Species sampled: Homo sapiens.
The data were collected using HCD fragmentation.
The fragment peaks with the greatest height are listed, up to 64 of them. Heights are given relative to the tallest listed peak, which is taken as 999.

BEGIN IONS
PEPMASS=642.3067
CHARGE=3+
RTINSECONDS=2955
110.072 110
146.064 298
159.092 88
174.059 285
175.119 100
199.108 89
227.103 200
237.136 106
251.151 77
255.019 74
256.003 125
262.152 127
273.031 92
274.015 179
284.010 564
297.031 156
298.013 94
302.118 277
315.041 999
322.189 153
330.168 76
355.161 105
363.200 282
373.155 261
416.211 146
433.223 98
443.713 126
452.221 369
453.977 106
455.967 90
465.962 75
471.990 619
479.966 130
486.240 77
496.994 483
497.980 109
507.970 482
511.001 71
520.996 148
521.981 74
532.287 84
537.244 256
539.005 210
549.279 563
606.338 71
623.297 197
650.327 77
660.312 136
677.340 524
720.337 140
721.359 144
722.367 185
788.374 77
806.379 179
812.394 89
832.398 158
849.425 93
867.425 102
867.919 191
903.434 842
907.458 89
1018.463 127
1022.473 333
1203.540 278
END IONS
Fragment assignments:
- y1 +R, 175.119
- y2 +S, 262.152
- y3 +T, 363.200
- y4 +W, 549.279
- y5 +Q, 677.340
- y6 +E, 806.379
- y7 +P, 903.434
- y7²⁺, 452.221
- y8 +D, 1018.463
- y10 +GQ, 1203.540
- y12²⁺ +HV, 720.337
- y14²⁺ +AI, 812.394
- b9, 907.458
- b15²⁺, 832.398
- y5-NH3, 660.312
- y5-H2O²⁺, 330.168
- y6-H2O, 788.374
- y7-NH3²⁺, 443.713
- y15-H2O²⁺, 867.919
- b4-H2O, 355.161
- int. AIH, 322.189
- imm(H), 110.072
- imm(W), 159.092
Best hit: ATQ[+0.9840]AIHVGQDPEQWTSR (prob. 80%); alternatively ATQAIHVGQDPEQWTSR at M+1 (prob. 10%)
Either deamidation, or the instrument picked a heavier isotope.
Source protein: Cystathionine gamma-lyase (CTH, P32929); Protein positions: 19-35; Neutral mass: 1923.898 Da